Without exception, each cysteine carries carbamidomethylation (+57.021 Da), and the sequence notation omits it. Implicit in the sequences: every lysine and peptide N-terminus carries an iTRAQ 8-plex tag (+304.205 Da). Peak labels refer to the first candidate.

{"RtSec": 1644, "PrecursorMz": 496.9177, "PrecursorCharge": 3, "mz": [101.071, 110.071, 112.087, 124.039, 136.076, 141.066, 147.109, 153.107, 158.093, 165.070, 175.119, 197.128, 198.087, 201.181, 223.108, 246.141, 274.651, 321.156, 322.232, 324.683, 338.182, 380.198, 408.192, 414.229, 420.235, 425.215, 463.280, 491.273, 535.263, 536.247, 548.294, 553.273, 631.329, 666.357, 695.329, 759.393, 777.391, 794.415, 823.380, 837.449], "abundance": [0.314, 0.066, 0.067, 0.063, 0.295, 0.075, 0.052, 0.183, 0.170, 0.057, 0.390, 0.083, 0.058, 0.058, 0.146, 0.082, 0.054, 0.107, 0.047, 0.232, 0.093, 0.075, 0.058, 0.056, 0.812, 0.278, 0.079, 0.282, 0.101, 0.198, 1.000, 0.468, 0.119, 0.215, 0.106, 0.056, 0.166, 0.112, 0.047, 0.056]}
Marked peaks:
  548.294 b3
  420.235 b1
  553.273 y4
  175.119 y1
  101.071 imm. Q
  136.076 imm. Y
  491.273 b2
  425.215 y3
  324.683 y5-18(2+)
  666.357 y5
  536.247 y4-17
  158.093 y1-17
  777.391 y6-17
  794.415 y6
  321.156 y2-17
  695.329 b4
  535.263 y9(2+)
  338.182 y2
  463.280 a2
  112.087 imm. R-17
  408.192 y3-17
  759.393 b5-64
  823.380 b5
Candidate peptides:
- DAGM[+15.9949]QLQSYR, almost certain
Modified residues: oxidation on M4 | Calculated mass: 1487.7345 Da | Error: -2.2 ppm | Order not fixed by the main ion series: none

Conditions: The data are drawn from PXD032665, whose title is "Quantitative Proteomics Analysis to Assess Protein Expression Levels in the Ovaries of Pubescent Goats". Organism of origin: Capra hircus. Experimental condition: strain: Anhui white goat; material: ovary; itraq mix: prepubertal and pubertal ovaries. The proteins were cleaved with trypsin. Mass spectrometer: Q Exactive HF.